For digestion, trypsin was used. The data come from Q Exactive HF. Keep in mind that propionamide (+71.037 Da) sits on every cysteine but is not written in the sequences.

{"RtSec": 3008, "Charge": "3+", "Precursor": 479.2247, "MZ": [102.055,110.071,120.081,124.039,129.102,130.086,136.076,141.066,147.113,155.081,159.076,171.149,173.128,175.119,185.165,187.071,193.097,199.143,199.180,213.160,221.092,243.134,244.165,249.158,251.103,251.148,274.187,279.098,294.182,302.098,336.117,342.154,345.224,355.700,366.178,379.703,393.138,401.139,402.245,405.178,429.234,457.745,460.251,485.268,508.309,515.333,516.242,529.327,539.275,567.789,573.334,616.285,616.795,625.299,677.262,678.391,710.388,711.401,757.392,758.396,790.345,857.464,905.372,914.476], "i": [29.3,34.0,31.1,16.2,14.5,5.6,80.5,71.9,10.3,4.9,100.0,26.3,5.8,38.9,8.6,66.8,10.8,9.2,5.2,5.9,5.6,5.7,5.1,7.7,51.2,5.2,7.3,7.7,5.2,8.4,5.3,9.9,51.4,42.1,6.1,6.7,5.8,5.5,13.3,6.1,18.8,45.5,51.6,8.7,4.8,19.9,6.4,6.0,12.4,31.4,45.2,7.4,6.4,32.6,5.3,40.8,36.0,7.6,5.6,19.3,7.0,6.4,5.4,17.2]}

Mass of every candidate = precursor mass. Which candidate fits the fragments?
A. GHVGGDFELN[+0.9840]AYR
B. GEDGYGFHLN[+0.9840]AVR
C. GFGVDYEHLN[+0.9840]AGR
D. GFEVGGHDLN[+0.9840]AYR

GEDGYGFHLN[+0.9840]AVR (B). b and y ions that find a matching peak: 1 for A, 16 for B, 3 for C and 2 for D.

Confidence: 99%
Peak labels:
  159.076 a2
  136.076 immonium Y
  187.071 b2
  460.251 y4
  345.224 y3
  457.745 y8++
  573.334 y5
  355.700 y6++
  175.119 y1
  710.388 y6
  110.071 immonium H
  625.299 y11++
  567.789 y10++
  120.081 immonium F
  102.055 immonium E
  429.234 y7++
  914.476 y8
  539.275 y9++
  193.097 internal GY-CO
  342.154 internal GFH
  302.098 b3
  274.187 y2
  857.464 y7
  366.178 internal HLN[+0.9840]
  393.138 internal DGYG
  221.092 internal GY
  336.117 internal DGY
  251.148 internal HL